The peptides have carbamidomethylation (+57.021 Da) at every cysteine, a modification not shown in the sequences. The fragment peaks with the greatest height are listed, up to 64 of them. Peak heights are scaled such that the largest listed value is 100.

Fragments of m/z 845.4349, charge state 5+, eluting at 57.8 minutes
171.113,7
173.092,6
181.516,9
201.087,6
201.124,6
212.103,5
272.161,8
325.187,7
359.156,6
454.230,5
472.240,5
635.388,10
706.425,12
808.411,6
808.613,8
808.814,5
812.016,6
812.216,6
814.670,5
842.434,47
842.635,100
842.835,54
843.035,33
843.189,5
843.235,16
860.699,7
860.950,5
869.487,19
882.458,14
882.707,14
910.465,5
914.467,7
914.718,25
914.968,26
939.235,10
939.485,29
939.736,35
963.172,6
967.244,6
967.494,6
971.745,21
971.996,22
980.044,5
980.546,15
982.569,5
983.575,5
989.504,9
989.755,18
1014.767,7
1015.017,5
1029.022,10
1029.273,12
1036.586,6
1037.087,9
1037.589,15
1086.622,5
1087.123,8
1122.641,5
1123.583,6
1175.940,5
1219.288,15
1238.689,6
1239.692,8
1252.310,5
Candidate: IGTAEVESALTEHPDCAEAAVIGVDHALKGQAIYAFVTLR
ID confidence: fairly confident
Calculated monoisotopic mass: 4222.1369 Da; Precursor mass error: +0.3 ppm; Share of listed intensity explained: 16%; Bonds covered: 10 of 39; Taxon: Chlamydomonas reinhardtii; Measured neutral mass: 4222.138 Da; Order taken from the database: I1-G2, A4-E5, V6-V21, G23-K29, G30-A32, F36-R40
Marked peaks: b2 = 171.113 | b3 = 272.161 | b4-H2O = 325.187 | b5-H2O = 454.230 | b5 = 472.240 | y5 = 635.388 | y6 = 706.425 | y7 = 869.487 | y18^2+ = 980.044 | y8 = 982.569 | y8 13C = 983.575 | y19^2+ = 1036.586 | y19^2+ 13C = 1037.087 | y19^2+ 13C2 = 1037.589 | y11 = 1238.689 | y11 13C = 1239.692

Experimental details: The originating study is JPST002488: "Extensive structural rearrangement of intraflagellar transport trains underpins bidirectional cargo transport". Sampled organism(s): Chlamydomonas reinhardtii. Conditions of this sample: strain: CC-4422 (dhc1b-3, mt+); genotype: dhc1b-3 temperature-sensitive dynein-2 heavy chain mutant; material: cilia; treatment: 34 °C for 10 hours, in situ DSSO cross-linking; medium: Tris-acetate-phosphate (TAP); extract: DSSO cross-linked peptides, size exclusion chromatography fraction; fraction: SEC B2. Peptides were generated by digestion with trypsin. The instrument was Orbitrap Eclipse.